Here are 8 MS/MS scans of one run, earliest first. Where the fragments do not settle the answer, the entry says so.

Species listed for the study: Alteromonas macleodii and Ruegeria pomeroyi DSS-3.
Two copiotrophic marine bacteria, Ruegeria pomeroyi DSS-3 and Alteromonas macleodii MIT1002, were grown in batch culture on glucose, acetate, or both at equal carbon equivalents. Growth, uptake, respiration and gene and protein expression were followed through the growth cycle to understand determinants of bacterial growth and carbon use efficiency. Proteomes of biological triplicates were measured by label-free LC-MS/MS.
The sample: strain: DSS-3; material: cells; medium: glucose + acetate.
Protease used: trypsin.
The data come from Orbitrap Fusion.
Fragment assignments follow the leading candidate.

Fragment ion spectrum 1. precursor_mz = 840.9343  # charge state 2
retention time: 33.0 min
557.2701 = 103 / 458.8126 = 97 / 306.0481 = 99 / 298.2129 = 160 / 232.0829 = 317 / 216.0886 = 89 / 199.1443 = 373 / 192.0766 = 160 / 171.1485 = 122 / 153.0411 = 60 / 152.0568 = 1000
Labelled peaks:
ion	m/z
y5	557.2701
b2	199.1443
b3	298.2129
a2	171.1485
Proposed peptide: VVVVMDHTNKHGESK selected as M+1
Match confidence: low

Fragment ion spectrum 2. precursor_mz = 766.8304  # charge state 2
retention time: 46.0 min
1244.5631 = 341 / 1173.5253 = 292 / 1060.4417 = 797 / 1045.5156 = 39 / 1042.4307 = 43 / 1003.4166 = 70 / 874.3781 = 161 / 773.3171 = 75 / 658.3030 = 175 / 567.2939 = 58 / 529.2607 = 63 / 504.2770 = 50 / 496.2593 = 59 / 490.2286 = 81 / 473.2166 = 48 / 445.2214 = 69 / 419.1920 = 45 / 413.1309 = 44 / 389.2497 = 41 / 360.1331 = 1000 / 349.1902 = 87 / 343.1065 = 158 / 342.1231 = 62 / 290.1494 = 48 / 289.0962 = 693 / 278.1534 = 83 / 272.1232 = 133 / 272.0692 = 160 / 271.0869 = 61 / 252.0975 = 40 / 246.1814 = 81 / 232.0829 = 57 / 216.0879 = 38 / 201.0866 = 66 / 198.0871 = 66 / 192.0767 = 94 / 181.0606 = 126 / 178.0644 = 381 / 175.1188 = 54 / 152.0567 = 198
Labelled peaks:
ion	m/z
y2	246.1814
y5	529.2607
y6	658.3030
y8	874.3781
y9	1003.4166
y10	1060.4417
y11	1173.5253
y12	1244.5631
b2	289.0962
b3	360.1331
b4	473.2166
y10-H2O	1042.4307
b2-H2O	271.0869
b2-NH3	272.0692
b3-H2O	342.1231
b3-NH3	343.1065
a4	445.2214
EN(-nh3)GE internal	413.1309
Proposed peptide: C(cam)QAIGETDEN(-nh3)GEVK
Match confidence: moderate

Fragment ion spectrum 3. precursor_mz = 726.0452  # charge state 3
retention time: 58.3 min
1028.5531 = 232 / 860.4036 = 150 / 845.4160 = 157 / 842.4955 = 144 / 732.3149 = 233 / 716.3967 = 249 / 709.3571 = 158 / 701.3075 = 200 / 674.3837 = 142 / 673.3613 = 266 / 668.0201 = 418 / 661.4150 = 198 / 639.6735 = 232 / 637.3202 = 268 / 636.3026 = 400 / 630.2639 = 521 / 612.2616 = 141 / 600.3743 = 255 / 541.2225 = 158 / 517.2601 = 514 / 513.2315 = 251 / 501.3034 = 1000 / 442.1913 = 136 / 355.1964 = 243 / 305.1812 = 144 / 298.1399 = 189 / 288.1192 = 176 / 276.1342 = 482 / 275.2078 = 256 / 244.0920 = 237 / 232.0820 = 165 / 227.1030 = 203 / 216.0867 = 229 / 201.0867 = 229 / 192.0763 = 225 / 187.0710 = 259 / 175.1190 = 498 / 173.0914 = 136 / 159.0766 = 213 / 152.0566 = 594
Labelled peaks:
ion	m/z
y2	275.2078
y4	501.3034
y5	600.3743
y7	842.4955
y9	1028.5531
b6	674.3837
Proposed peptide: LSM(ox)KVVDQETGEEIVPEKK selected as M+1
Match confidence: high

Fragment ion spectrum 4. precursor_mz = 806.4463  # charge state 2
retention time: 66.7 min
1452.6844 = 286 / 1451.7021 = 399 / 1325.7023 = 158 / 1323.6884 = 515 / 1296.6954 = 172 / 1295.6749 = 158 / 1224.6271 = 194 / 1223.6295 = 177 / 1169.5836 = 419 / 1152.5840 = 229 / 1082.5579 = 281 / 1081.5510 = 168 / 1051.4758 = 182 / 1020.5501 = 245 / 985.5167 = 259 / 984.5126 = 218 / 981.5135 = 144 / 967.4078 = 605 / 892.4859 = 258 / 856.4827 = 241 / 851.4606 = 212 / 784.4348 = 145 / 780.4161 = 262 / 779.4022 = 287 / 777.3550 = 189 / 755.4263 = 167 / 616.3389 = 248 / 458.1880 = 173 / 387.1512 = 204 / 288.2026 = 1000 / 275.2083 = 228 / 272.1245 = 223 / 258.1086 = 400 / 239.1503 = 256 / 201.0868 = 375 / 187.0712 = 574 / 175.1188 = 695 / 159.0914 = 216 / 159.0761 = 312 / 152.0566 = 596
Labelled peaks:
ion	m/z
y1	175.1188
y2	288.2026
y7	755.4263
y8	856.4827
y9	985.5167
b9	984.5126
b10	1081.5510
b12	1323.6884
b2-NH3	239.1503
b10 isotope	1082.5579
Proposed peptide: VRELQETGAPIEIR selected as M+1
Match confidence: very high

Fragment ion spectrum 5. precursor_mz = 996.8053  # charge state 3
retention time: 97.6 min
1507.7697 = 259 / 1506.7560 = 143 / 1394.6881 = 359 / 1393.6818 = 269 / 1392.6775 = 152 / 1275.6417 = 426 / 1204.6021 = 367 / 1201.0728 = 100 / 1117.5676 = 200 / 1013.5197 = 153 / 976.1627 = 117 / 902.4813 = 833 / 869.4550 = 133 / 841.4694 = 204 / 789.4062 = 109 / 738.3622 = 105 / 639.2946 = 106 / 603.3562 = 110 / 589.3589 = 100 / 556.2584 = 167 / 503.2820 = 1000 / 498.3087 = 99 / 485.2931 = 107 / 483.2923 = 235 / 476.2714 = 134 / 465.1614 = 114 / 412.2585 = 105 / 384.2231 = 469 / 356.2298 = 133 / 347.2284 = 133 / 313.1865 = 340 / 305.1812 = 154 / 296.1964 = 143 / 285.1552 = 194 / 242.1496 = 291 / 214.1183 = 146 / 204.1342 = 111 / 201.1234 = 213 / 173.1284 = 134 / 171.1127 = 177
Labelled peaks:
ion	m/z
y3	347.2284
y4	476.2714
y5	589.3589
y8	902.4813
y10	1117.5676
y11	1204.6021
y12	1275.6417
y23 2+	1201.0728
b2	201.1234
b9	869.4550
y9-NH3	1013.5197
b3-H2O	296.1964
b8-H2O	738.3622
a2	173.1284
PSELE internal	556.2584
Proposed peptide: VTIGC(cam)GPAIYDADASTVASSQPSELETVK with a sodium ion in place of a proton (+21.982 Da) (unlocalised)
Match confidence: low

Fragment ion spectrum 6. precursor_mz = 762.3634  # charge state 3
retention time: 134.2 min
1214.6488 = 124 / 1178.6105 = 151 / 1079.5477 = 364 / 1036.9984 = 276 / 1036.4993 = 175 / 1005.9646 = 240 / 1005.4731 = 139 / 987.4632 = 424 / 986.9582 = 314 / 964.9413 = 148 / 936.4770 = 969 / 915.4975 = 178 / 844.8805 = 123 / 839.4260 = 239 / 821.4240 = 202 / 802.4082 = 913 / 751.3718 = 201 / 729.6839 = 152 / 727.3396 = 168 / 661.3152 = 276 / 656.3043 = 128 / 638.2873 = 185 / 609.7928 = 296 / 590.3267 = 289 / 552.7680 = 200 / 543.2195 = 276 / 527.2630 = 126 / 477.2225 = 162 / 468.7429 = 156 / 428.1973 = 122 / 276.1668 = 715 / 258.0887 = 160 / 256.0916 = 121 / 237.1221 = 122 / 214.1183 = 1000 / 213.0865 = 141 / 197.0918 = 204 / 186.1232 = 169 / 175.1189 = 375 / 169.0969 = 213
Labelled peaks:
ion	m/z
y1	175.1189
y2	276.1668
y7	839.4260
y8	936.4770
y8 2+	468.7429
y15 2+	844.8805
y18 2+	986.9582
y19 2+	1036.4993
b2	214.1183
b2-NH3	197.0918
a2	186.1232
PGTYLE internal	661.3152
y18 2+ isotope	987.4632
y19 2+ isotope	1036.9984
Proposed peptide: VNVGNIIGAVENMPGTYLETR + a calcium ion in place of two protons (+37.947 Da) (site open)
Match confidence: low

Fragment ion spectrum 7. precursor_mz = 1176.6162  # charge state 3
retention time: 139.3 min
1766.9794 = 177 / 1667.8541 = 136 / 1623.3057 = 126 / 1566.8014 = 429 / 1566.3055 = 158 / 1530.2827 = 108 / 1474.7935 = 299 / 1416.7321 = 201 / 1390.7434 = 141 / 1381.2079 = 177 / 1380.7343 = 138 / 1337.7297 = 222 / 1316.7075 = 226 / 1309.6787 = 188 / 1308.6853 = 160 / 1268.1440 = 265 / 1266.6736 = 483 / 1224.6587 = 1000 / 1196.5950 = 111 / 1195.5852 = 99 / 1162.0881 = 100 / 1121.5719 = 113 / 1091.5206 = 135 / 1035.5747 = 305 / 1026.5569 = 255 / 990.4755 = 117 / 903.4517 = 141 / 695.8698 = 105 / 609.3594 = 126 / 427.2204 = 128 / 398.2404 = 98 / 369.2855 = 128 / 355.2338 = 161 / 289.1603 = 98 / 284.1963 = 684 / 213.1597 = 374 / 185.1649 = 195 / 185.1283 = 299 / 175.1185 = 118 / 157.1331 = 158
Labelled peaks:
ion	m/z
y1	175.1185
y10	1026.5569
y12	1224.6587
y13	1337.7297
y14	1474.7935
y24 2+	1266.6736
y26 2+	1380.7343
y30 2+	1566.3055
b2	213.1597
b3	284.1963
a2	185.1649
AI-CO internal	157.1331
AI internal	185.1283
VAIA internal	355.2338
y30 2+ isotope	1566.8014
Proposed peptide: IVAIAN(deam)NAEVPLFGLADC(cam)AIHLPTPPEVIAGSTR
Match confidence: very low
Alternative assignments: IVAIANN(deam)AEVPLFGLADC(cam)AIHLPTPPEVIAGSTR (very low); IVAIANNAEVPLFGLADC(cam)AIHLPTPPEVIAGSTR selected as M+1 (very low)

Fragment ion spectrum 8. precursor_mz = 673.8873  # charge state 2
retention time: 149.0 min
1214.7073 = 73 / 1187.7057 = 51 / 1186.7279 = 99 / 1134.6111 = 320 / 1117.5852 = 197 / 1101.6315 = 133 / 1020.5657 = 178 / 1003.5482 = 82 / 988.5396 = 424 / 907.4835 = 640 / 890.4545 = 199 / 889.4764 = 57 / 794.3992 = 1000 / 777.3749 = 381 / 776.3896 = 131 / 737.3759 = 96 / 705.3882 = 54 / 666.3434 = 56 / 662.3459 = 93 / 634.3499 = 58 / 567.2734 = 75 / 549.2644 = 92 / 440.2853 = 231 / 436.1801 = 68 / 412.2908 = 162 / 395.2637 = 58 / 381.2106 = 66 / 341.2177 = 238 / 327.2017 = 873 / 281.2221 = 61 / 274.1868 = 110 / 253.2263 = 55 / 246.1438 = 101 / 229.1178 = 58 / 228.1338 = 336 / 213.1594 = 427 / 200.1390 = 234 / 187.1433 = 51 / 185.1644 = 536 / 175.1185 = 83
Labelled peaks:
ion	m/z
y2	246.1438
y5	567.2734
y6	666.3434
y7	737.3759
y8	794.3992
y9	907.4835
y10	1020.5657
y11	1134.6111
b2	213.1594
b3	327.2017
b4	440.2853
b10	988.5396
b11	1101.6315
b12	1214.7073
y2-H2O	228.1338
y2-NH3	229.1178
y3-H2O	341.2177
y5-H2O	549.2644
y8-H2O	776.3896
y8-NH3	777.3749
y9-H2O	889.4764
y9-NH3	890.4545
y10-NH3	1003.5482
y11-NH3	1117.5852
a2	185.1644
a4	412.2908
Proposed peptide: VLNLIGAVADILN, carrying a sodium ion in place of a proton (+21.982 Da) at an undetermined site
Match confidence: high